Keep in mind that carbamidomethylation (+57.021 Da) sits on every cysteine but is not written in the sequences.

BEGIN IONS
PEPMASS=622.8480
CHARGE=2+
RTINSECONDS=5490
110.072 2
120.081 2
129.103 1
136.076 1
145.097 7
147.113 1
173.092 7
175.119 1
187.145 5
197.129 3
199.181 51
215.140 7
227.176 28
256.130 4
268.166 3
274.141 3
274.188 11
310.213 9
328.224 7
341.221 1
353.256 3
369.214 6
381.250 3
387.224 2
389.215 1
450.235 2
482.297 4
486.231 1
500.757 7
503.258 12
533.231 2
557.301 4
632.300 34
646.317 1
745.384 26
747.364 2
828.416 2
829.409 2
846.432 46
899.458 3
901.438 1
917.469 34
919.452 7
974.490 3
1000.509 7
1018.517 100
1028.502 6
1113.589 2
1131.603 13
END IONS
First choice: ILTATIENN(+0.98)RV
Match probability: 0.98
Next best: none
Modifications: deamidation on N9; Formula: C53H93N15O19; Theoretical neutral mass: 1243.6772 Da; Matched intensity: 91%; Backbone bonds with an ion: 9 of 10; Measured neutral mass: 1243.681 Da
Explained peaks: y9 1018.517, a2 199.181, y7 846.432, y5 632.300, y8 917.469, b2 227.176, y6 745.384, y10 1131.603, y4 503.258, y2 274.188, b3-H2O 310.213, y9-H2O 2+ 500.757, int. LT 215.140, y9-H2O 1000.509, b3 328.224, int. TA 173.092, int. TA-CO 145.097, int. LT-CO 187.145, int. TAT-H2O 256.130, y10-H2O 2+ 557.301, b5-H2O 482.297, b4-H2O 381.250, y8-H2O 899.458, int. TAT 274.141, int. LT-H2O 197.129, int. LTAT 387.224, y8-H2O 2+ 450.235, y10-H2O 1113.589, y7-NH3 829.409, y7-H2O 828.416, y3 389.215, y4-NH3 486.231

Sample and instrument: Sampled organism(s): Homo sapiens. Recorded for this sample: material: stimulated saliva; extract: LysC and trypsin digest; method: nano-LC C18 reversed phase, Q Exactive HF, top12 DDA HCD. Fragmented using HCD.